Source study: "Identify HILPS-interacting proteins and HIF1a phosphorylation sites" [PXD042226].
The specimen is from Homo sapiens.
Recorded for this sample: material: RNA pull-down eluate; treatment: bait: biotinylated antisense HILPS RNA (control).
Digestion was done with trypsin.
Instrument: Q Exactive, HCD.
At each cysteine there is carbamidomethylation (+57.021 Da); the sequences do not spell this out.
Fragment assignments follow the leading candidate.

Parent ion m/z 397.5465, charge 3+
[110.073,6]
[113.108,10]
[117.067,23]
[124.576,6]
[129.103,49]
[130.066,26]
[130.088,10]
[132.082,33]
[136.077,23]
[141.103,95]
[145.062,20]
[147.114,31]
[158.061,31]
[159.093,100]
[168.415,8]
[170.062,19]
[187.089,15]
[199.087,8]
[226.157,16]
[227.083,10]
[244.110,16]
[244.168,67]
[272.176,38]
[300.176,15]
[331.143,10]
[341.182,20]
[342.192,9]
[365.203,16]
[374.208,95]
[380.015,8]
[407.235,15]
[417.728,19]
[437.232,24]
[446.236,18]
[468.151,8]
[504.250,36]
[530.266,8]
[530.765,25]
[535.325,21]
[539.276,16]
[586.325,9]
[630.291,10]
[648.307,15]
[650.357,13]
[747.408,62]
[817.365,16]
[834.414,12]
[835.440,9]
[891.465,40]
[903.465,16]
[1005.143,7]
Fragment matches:
y1 +K: 147.114
y2 +P: 244.168
y3 +Y: 407.235
y4 +K: 535.325
y5 +D: 650.357
y6 +P: 747.408
y6²⁺: 374.208
y7²⁺ +S: 417.728
y8 +G: 891.465
y8²⁺: 446.236
y9²⁺ +W: 539.276
b2 +LW: 300.176
y1-H2O: 129.103
y1-NH3: 130.088
y2-H2O: 226.157
y6-H2O²⁺: 365.203
y8-H2O²⁺: 437.232
y9-H2O²⁺: 530.266
y9-NH3²⁺: 530.765
a2: 272.176
internal GS-CO: 117.067
internal GS: 145.062
internal WG: 244.110
internal WGS: 331.143
internal PDK: 341.182
internal PDKY: 504.250
imm(Y): 136.077
imm(W): 159.093
Proposed peptide: LWGSPDKYPK (99%)
Elemental formula: C57H83N13O15
Mass error: +3.8 ppm
Cleavages seen: 9 of 9